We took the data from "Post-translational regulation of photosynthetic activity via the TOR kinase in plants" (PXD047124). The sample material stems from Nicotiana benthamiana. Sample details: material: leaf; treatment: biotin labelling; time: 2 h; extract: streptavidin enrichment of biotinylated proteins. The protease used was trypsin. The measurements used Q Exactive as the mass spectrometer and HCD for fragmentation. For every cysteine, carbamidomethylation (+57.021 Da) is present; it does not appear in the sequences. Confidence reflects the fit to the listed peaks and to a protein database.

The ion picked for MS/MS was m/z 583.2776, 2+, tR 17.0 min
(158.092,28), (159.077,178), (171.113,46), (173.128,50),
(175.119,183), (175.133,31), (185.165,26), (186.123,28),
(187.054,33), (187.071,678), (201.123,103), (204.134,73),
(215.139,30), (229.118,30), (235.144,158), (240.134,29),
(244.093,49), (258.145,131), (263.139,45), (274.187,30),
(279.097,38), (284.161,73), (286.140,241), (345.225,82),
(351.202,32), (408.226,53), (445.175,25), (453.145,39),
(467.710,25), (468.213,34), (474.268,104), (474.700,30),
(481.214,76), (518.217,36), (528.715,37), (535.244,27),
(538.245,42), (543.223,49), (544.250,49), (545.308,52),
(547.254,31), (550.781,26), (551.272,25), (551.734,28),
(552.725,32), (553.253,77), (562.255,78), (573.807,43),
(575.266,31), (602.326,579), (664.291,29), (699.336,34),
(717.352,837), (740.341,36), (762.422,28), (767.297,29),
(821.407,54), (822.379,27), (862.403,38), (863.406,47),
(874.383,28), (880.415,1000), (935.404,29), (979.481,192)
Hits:
- GEVYDGAEAVR (99%)
Mods: none
Error: -0.4 ppm
Explained intensity: 75%
Bonds covered: 9 of 10
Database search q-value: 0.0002
Observed mass: 1164.541 Da
Order not fixed by the main ion series: G1-E2
Matched peaks: 158.09 is y1-NH3 | 159.08 is a2 | 171.11 is int. AV | 175.12 is y1 | 187.07 is b2 | 201.12 is int. EV-CO | 229.12 is int. EV | 235.14 is int. VY-CO | 244.09 is int. DGA | 258.15 is a3 | 263.14 is int. VY | 274.19 is y2 | 279.10 is int. YD | 286.14 is b3 | 345.23 is y3 | 474.27 is y4 | 545.31 is y5 | 602.33 is y6 | 699.34 is y7-H2O | 717.35 is y7 | 862.40 is y8-H2O | 880.42 is y8 | 979.48 is y9